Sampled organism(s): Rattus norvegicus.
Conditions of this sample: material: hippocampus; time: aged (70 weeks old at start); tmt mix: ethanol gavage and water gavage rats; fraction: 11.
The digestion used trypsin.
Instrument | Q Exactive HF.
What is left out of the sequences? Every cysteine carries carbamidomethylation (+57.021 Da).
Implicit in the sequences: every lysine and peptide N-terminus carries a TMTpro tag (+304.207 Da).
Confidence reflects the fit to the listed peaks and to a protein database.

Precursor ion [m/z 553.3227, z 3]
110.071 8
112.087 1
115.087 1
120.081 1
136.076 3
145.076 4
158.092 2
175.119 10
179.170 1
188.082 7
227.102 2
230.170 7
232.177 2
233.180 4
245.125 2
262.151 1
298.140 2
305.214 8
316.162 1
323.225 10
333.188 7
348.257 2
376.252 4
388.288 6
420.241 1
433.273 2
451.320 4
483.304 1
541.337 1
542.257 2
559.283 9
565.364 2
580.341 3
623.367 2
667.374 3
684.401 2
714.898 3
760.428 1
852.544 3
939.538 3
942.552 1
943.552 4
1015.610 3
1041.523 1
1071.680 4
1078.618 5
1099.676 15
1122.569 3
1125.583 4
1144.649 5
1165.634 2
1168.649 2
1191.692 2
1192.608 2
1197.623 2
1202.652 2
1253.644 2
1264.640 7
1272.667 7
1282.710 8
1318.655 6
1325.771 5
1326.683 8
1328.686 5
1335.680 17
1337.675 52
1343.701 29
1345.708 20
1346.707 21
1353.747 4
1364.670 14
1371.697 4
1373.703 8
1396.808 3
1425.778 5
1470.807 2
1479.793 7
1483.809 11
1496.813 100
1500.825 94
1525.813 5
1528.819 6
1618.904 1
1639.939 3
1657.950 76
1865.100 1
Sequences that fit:
1. AGFSKPEASR, 90%
Intensity explained: 24%; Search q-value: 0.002; Protein match: NADH:ubiquinone oxidoreductase subunit V3 (Ndufv3, G3V644); Position in protein: 173-182; Protein's organism: Rattus norvegicus; Observed mass: 1656.946 Da
Peaks accounted for: 175.119 y1 +R, 262.151 y2 +S, 333.188 y3 +A, 559.283 y5 +PE, 1078.618 y7 +SK, 1282.710 y9 +GF, 376.252 b1 +A, 433.273 b2 +G, 580.341 b3 +F, 667.374 b4 +S, 1099.676 b5 +K, 1325.771 b7 +PE, 1396.808 b8 +A, 158.092 y1-NH3, 245.125 y2-NH3, 316.162 y3-NH3, 542.257 y5-NH3, 541.337 b5-H2O++, 348.257 a1, 1071.680 a5, 1657.950 prec, 112.087 Imm-R-NH3, 120.081 Imm-F, 305.214 tag ion